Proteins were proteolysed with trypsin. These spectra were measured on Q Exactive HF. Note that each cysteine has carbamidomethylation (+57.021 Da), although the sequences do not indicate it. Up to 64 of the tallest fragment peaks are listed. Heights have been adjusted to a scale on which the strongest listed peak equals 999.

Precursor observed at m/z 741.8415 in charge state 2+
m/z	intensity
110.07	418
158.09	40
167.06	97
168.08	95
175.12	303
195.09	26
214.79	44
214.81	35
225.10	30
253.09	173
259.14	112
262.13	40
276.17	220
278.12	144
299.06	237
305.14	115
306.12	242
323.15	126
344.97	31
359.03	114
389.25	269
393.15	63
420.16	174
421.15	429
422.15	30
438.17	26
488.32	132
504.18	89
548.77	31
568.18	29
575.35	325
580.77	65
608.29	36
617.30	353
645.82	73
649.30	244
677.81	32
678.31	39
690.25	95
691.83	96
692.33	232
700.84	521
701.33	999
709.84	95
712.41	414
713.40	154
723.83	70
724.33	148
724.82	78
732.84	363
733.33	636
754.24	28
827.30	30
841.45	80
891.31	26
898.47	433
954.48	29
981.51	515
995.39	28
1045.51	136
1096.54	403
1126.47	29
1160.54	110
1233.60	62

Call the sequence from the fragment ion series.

Precursor (2+) at m/z 741.8415: neutral mass 1481.668 Da.

y series, reading in from the C-terminus, initial value water plus a proton (19.018):
y1 175.12: +156.10 = R
y2 276.17: +101.05 = T
y3 389.25: +113.08 = L/I
y4 488.32: +99.07 = V
y5 575.35: +87.03 = S
y6 712.41: +137.06 = H
y7 841.45: +129.04 = E
y8 898.47: +57.02 = G
y9 1045.51: +147.04 = M(+15.99)
y10 1160.54: +115.03 = D
Subtracting the last y ion from MH+: 322.14 = a gap, left open

b ions in order from the N-terminus, measured from a proton (1.007):
b? 323.15: +322.14 = a gap, left open
b? 438.17: +115.02 = D

Putting the steps together: {322.14}DM[Oxidation]GEHSVLTR. This is not a full sequence. L stands for leucine or isoleucine, which have the same mass.

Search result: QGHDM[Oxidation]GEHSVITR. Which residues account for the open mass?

QGH weighs 322.139, for the gap of 322.14.
Whole peptide: calculated 1481.668 Da, measured 1481.668.

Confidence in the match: 99%
Fragment assignments: imm(H) = 110.07, a2 = 158.09, b2-H2O = 168.08, y1 = 175.12, GH internal = 195.09, HS internal = 225.10, HD internal = 253.09, y2-NH3 = 259.14, y2 = 276.17, b3-H2O = 305.14, b3-NH3 = 306.12, b3 = 323.15, y3 = 389.25, b4-H2O = 420.16, b4-NH3 = 421.15, b4 = 438.17, y4 = 488.32, y10-CH4SO++ = 548.77, b5-NH3 = 568.18, y5 = 575.35, y10++ = 580.77, y11-CH4SO++ = 617.30, y12-CH4SO++ = 645.82, y11++ = 649.30, y12++ = 677.81, y12++ isotope = 678.31, parent-CH4SO++ = 709.84, y6 = 712.41, parent-H2O++ = 732.84, parent-NH3++ = 733.33, b7-NH3 = 754.24, y7 = 841.45, b8-NH3 = 891.31, y8 = 898.47, y9-CH4SO = 981.51, y9 = 1045.51, y10-CH4SO = 1096.54, y10 = 1160.54, y11-CH4SO = 1233.60